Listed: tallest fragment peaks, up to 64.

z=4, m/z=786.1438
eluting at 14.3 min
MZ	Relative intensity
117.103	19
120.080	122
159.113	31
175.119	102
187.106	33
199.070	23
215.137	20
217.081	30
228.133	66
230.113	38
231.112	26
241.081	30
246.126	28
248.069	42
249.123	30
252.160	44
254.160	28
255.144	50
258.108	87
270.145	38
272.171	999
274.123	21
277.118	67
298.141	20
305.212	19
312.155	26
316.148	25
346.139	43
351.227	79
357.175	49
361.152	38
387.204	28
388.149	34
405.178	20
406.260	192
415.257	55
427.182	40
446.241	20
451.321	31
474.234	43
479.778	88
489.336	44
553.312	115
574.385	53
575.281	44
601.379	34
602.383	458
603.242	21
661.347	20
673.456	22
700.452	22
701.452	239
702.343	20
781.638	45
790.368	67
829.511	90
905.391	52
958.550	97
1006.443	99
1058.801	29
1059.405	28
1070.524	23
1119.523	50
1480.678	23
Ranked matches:
#1 [TMTpro]-TPVVQEFESVELSC[Carbamidomethyl]IITDSQTSDPR: 99%
Chemical formula: C128[13C]7H218N32[15N]2O49S
Calculated monoisotopic mass: 3140.5508 Da
Mass error: -1.5 ppm
Matched intensity: 79%
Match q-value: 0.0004
Protein match: Junctional adhesion molecule C (JAM3, Q9BX67)
Organism: Homo sapiens
Precursor neutral mass: 3140.546 Da
Assignments: 272.171 -> y2; 602.383 -> b3; 701.452 -> b4; 406.260 -> b1; 120.080 -> imm F; 175.119 -> y1; 1006.443 -> y9; 958.550 -> b6; 829.511 -> b5; 258.108 -> QE internal; 277.118 -> EF internal; 790.368 -> y7; 228.133 -> VQ internal; 574.385 -> a3; 905.391 -> y8; 1119.523 -> y10; 255.144 -> y2-NH3; 357.175 -> VQE internal; 781.638 -> precursor-H2O++++; 575.281 -> y5; 474.234 -> y4; 248.069 -> SC[Carbamidomethyl] internal; 361.152 -> LSC[Carbamidomethyl] internal; 230.113 -> QT internal; 187.106 -> SV internal; 159.113 -> SV-CO internal; 249.123 -> EF-CO internal; 217.081 -> ES internal; 246.126 -> C[Carbamidomethyl]I-CO internal; 254.160 -> y2-H2O; 387.204 -> C[Carbamidomethyl]II internal; 316.148 -> ESV internal; 199.070 -> ES-H2O internal; 673.456 -> a4; 274.123 -> C[Carbamidomethyl]I internal; 298.141 -> ESV-H2O internal; 215.137 -> IT internal; 405.178 -> QEF internal; 305.212 -> tag ion

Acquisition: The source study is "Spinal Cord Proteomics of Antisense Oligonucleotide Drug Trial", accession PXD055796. The biological material was derived from Homo sapiens. Experimental condition: run type: fraction series; material: spinal cord tissue; extract: high-pH reversed-phase peptide fraction; fraction: 62. Proteolytic enzyme: trypsin. Spectra were recorded on Orbitrap Astral using HCD fragmentation.